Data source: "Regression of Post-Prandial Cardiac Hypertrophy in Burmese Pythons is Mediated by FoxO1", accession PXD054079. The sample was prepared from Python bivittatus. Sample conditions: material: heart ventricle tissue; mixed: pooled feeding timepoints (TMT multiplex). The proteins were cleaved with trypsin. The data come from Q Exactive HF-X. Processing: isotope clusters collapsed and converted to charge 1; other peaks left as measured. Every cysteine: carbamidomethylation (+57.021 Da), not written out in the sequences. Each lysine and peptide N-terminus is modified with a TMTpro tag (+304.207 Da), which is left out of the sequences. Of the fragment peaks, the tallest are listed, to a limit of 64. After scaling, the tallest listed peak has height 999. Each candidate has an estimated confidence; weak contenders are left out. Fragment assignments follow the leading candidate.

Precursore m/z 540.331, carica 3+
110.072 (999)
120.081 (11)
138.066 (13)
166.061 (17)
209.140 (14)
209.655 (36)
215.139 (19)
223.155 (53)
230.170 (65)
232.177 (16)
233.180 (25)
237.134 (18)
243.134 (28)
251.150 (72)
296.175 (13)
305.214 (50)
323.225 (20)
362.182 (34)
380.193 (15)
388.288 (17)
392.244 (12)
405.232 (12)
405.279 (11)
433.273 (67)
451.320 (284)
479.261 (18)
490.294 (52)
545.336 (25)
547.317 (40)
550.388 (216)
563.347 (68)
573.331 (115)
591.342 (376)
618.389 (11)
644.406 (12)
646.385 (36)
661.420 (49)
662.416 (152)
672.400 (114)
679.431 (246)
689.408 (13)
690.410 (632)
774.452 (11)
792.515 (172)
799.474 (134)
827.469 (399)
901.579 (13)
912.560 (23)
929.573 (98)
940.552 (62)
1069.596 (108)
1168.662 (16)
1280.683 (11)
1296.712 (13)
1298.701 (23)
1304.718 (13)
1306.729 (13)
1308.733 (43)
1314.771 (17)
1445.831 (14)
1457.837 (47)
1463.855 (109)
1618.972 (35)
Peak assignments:
451.32: y1 +K
550.39: y2 +V
679.43: y3 +E
792.52: y4 +L
929.57: y5 +H
433.27: b1 +Q
490.29: b2 +G
591.34: b3 +T
690.41: b4 +V
827.47: b5 +H
940.55: b6 +L
1069.60: b7 +E
1168.66: b8 +V
661.42: y3-H2O
573.33: b3-H2O
672.40: b4-H2O
405.23: b5-H2O++
405.28: a1
563.35: a3
662.42: a4
799.47: a5
912.56: a6
1618.97: prec
209.14: int(VH-CO)
215.14: int(LE-CO)
223.16: int(HL-CO)
237.13: int(VH)
243.13: int(LE)
251.15: int(HL)
362.18: int(HLE-H2O)
380.19: int(HLE)
479.26: int(VHLE)
110.07: immonium H
305.21: whole tag
Plausible peptides:
1. QGTVHLEVK (99%)
Molecular formula: C60[13C]14H125N15[15N]4O20 | Monoisotopic mass: 1617.9699 Da | Explained intensity: 87% | Cleavages seen: 8 of 8 | Protein match: Mitochondrial import inner membrane translocase subunit Tim21 (TIMM21, A0A9F2R779) | Protein's organism: Python bivittatus | Measured neutral mass: 1617.971 Da